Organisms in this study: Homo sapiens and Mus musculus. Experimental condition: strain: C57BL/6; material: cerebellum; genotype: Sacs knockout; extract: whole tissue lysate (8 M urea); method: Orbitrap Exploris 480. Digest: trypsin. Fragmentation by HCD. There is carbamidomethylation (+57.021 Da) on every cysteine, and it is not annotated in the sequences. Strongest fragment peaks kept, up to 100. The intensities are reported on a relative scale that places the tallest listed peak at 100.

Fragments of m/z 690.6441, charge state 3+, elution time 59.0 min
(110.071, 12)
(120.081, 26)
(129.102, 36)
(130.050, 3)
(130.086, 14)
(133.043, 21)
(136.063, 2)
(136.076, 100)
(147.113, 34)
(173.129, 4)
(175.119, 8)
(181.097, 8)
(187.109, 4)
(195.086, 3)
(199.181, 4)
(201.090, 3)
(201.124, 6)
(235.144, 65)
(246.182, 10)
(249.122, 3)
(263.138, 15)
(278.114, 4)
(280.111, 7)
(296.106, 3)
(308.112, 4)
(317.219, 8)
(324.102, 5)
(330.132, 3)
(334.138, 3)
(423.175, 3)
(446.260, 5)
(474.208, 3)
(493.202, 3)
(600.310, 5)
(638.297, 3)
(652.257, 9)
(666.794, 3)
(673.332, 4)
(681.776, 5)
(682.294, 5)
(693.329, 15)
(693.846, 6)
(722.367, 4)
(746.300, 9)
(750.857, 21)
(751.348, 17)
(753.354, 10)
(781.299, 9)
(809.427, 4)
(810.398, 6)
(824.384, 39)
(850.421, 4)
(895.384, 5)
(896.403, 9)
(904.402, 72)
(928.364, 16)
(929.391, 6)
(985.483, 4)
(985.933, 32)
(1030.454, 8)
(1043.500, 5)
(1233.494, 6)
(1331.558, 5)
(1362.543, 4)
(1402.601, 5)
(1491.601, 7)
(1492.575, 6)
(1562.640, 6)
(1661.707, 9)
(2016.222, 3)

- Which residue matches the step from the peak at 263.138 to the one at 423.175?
  The peaks are 160.037 apart, matching cysteine (C) with carbamidomethylation with residue mass 160.031.

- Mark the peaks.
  {"147.11": "y1", "246.18": "y2", "317.22": "y3", "446.26": "y4", "722.37": "y6", "1043.50": "y9", "600.31": "y10(2+)", "693.33": "y12(2+)", "750.86": "y13(2+)", "824.38": "y14(2+)", "904.40": "y15(2+)", "985.93": "y16(2+)", "263.14": "b2", "423.18": "b3", "129.10": "y1-H2O", "130.09": "y1-NH3", "895.38": "y15-H2O(2+)", "1331.56": "b11-NH3", "235.14": "a2", "296.11": "YC-CO internal", "324.10": "YC internal", "330.13": "EEA internal", "334.14": "FDA internal", "120.08": "Imm-F", "133.04": "Imm-C(cam)", "136.08": "Imm-Y"}

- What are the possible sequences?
  VYCFDADRFSSFEEAVK
Probability: 0.99
Other contenders: none

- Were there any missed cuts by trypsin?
  It contains 1, located after R8.